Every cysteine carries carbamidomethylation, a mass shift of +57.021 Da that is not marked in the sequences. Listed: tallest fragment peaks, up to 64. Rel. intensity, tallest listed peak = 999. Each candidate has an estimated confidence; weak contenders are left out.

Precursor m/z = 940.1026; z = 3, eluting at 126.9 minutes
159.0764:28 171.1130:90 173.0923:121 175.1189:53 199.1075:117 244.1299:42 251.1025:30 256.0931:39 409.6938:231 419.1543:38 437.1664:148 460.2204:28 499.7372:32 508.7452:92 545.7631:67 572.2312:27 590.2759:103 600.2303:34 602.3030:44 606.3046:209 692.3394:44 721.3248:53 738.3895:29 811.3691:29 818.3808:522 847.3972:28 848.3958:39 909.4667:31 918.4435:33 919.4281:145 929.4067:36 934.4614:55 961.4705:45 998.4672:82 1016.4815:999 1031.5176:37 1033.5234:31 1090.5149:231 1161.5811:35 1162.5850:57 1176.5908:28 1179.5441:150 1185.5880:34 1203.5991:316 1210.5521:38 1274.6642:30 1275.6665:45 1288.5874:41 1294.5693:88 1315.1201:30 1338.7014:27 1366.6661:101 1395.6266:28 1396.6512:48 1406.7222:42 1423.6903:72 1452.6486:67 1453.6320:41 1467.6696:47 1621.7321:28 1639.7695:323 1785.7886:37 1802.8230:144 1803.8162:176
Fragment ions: [(175.1189, "y1 +R"), (606.3046, "y5"), (721.3248, "y6 +D"), (818.3808, "y7 +P"), (409.6938, "y7++"), (919.4281, "y8 +T"), (460.2204, "y8++"), (1016.4815, "y9 +P"), (508.7452, "y9++"), (1179.5441, "y10 +Y"), (590.2759, "y10++"), (1294.5693, "y11 +D"), (1395.6266, "y12 +T"), (1452.6486, "y13 +G"), (929.4067, "y16++ +EIY"), (173.0923, "b2 +TA"), (244.1299, "b3 +A"), (848.3958, "b8"), (961.4705, "b9 +L"), (1090.5149, "b10 +E"), (545.7631, "b10++"), (1203.5991, "b11 +I"), (602.3030, "b11++"), (1366.6661, "b12 +Y"), (1423.6903, "b13 +G"), (1639.7695, "b15 +TD"), (1802.8230, "b16 +Y"), (998.4672, "y9-H2O"), (499.7372, "y9-H2O++"), (1185.5880, "b11-H2O"), (1621.7321, "b15-H2O"), (811.3691, "b15-H2O++"), (1785.7886, "b16-NH3"), (159.0764, "internal-GT"), (171.1130, "internal-PT-CO"), (199.1075, "internal-PT"), (437.1664, "internal-YGTD"), (1803.8162, "b16 13C")]
Candidates, best first:
- TAAGEFDRLEIYGTDYPTPDGTCIR: 0.99
PTMs: only the fixed ones | Formula: C122H184N32O43S | Precursor error: -2.0 ppm | Bonds covered: 16 of 24 | From protein: UDP-glucose 4-epimerase (galE, O67164) | Location: 198-222 | Protein's organism: Aquifex aeolicus | Order not fixed by the main ion series: T1-A2, G4-R8, G21-I24

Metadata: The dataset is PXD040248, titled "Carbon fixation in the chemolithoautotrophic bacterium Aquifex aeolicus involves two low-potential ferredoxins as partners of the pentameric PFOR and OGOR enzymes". Sample origin: Aquifex aeolicus. Experimental condition: strain: VF5; material: cells; medium: SME mineral medium with H2/CO2 and thiosulfate; time: late exponential phase; extract: soluble fraction. The digest was prepared with trypsin. Fragmentation by HCD; spectra measured on Q Exactive.